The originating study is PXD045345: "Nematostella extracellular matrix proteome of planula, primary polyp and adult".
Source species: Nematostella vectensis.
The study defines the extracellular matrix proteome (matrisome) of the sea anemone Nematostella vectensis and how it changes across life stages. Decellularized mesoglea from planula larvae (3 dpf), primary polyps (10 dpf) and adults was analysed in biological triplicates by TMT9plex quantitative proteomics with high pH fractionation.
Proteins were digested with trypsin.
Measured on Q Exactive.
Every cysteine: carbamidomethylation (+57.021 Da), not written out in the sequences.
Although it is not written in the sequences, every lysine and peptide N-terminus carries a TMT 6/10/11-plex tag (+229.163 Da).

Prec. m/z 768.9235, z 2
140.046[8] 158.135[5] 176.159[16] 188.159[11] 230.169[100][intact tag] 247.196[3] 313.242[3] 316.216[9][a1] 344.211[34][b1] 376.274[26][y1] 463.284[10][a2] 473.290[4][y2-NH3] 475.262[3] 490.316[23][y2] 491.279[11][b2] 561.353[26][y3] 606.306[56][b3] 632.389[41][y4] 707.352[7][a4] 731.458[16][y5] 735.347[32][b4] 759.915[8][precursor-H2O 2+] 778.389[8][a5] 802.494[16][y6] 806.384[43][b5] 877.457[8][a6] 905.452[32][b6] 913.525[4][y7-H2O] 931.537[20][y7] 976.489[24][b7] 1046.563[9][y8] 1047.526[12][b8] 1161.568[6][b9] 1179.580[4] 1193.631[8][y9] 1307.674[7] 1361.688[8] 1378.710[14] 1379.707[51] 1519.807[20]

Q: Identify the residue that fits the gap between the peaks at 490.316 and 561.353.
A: A residue mass of 71.037, that of alanine (A), matches the observed gap of 71.037.

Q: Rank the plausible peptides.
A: NFDEAVAANK
Conf.: confident

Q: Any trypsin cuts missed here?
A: No.

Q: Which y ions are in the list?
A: y1, y2, y3, y4, y5, y6, y7, y8 and y9.

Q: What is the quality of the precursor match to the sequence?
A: Against the calculated m/z of 768.9248, the error is -1.6 ppm.